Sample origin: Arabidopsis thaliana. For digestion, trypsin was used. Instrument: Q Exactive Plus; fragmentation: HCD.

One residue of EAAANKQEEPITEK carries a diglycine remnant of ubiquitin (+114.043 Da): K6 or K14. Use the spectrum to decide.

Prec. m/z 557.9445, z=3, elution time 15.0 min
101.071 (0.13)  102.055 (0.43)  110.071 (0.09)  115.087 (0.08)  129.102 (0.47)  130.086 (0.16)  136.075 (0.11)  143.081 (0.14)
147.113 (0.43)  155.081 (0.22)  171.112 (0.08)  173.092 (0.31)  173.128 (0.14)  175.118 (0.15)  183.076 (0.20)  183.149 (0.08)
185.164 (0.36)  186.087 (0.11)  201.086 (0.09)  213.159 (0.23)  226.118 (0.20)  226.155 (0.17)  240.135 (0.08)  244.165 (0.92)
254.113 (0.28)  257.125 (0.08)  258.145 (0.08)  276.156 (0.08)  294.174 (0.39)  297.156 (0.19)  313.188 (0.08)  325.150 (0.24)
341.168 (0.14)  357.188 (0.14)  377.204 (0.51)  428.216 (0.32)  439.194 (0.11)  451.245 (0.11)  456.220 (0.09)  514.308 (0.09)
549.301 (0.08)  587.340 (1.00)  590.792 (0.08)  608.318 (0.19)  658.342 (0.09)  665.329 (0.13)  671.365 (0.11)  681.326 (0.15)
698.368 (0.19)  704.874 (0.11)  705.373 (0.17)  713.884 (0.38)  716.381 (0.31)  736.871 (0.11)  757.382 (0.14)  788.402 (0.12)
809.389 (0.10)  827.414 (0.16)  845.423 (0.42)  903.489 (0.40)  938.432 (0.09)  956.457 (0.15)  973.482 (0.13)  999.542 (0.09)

Fits K6, not K14: y1 at 147.113, y3 at 377.204 and y5 at 587.340. Position of the modification: K6. Written out: EAAANK[GG]QEEPITEK.

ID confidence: 99%
Fragment assignments: imm. Q (101.071); a1 (102.055); internal-AA-CO (115.087); y1-H2O (129.102); y1-NH3 (130.086); internal-AA (143.081); y1 (147.113); a2 (173.092); b2-H2O (183.076); internal-AN (186.087); b2 (201.086); b3-H2O (254.113); internal-AAN (257.125); y2-H2O (258.145); y2 (276.156); y5 2+ (294.174); b4-H2O (325.150); b6-H2O 2+ (341.168); internal-NK[GG] (357.188); y3 (377.204); b5-H2O (439.194); y5 (587.340); y9 2+ (608.318); y10 2+ (665.329); b6-H2O (681.326); y6-H2O (698.368); y6 (716.381); b7-H2O (809.389); b7 (827.414); y7 (845.423); b8-H2O (938.432); b8 (956.457); y8 (973.482)